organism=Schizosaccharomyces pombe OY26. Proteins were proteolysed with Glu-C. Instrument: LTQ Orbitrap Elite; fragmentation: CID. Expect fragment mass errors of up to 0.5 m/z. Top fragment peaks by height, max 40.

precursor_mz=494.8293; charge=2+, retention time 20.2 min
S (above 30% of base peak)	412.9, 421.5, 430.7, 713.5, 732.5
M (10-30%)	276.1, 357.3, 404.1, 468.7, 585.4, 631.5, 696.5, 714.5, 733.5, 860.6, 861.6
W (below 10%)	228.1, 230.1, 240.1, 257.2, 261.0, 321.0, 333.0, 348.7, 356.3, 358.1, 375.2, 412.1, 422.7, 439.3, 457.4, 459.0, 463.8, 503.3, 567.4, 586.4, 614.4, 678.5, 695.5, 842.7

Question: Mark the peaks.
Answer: y2 276.1, y3 375.2, y4 503.3, y5 631.5, y6 732.5, y7 860.6, y7²⁺ 430.7, b2 257.2, b6 713.5, b7²⁺ 421.5, y7-H2O 842.7, b2-NH3 240.1, b6-H2O 695.5, b6-NH3 696.5, b6²⁺ or y3-H2O 357.3, y6 isotope 733.5, y7 isotope 861.6

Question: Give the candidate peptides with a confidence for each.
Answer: KKTKKVKE, probability 99%

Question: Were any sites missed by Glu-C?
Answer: Zero.